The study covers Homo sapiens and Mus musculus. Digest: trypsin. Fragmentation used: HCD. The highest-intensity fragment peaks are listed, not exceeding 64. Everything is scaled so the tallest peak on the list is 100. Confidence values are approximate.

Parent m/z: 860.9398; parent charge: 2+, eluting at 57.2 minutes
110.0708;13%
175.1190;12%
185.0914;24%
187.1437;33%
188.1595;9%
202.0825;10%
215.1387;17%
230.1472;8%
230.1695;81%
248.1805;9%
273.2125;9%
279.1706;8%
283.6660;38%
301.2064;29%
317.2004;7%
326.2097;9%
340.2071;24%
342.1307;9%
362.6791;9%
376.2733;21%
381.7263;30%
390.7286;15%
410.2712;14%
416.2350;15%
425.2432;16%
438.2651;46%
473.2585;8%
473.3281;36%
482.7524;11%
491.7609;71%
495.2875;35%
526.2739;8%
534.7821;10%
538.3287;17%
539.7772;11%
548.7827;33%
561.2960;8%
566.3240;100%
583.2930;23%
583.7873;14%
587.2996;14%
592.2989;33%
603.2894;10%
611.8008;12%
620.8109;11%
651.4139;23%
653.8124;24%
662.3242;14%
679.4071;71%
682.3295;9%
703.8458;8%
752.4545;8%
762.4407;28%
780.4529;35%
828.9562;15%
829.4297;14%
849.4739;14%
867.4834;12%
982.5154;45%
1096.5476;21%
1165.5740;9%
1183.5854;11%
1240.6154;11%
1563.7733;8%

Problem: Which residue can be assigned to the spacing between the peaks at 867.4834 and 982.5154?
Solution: Gap: 115.0320 | Match: aspartate (D) | Residue mass: 115.0269

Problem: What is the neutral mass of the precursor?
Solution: The m/z less the proton mass (1.00728), all multiplied by 2, is 1719.865 Da.

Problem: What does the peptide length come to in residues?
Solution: Length: 15 residues.

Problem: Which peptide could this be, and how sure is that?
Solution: (tmt)-AHGALTSDNSGTTLF
Assignment confidence: 99%

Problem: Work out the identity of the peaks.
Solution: 279.1706 -> y2 | 301.2064 -> b1 | 438.2651 -> b2 | 495.2875 -> b3 | 566.3240 -> b4 | 679.4071 -> b5 | 780.4529 -> b6 | 867.4834 -> b7 | 982.5154 -> b8 | 491.7609 -> b8²⁺ | 1096.5476 -> b9 | 548.7827 -> b9²⁺ | 1183.5854 -> b10 | 592.2989 -> b10²⁺ | 1240.6154 -> b11 | 620.8109 -> b11²⁺ | 762.4407 -> b6-H2O | 849.4739 -> b7-H2O | 425.2432 -> b7-H2O²⁺ | 482.7524 -> b8-H2O²⁺ | 539.7772 -> b9-H2O²⁺ | 1165.5740 -> b10-H2O | 583.2930 -> b10-H2O²⁺ | 583.7873 -> b10-NH3²⁺ | 611.8008 -> b11-H2O²⁺ | 662.3242 -> b12-H2O²⁺ | 273.2125 -> a1 | 410.2712 -> a2 | 538.3287 -> a4 | 651.4139 -> a5 | 187.1437 -> int(LT-CO) | 202.0825 -> int(NS) | 215.1387 -> int(LT) | 110.0708 -> immonium H | 230.1695 -> whole tag

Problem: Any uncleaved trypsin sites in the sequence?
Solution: Zero.

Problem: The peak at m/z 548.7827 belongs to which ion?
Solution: You are looking at b9²⁺ at m/z 548.7827, which corresponds to the first 9 residues (AHGALTSDN), charge 2+.

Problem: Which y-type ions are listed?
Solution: y2.

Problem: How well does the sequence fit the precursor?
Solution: That is an error of +1.1 ppm, since the calculated m/z is 860.9388.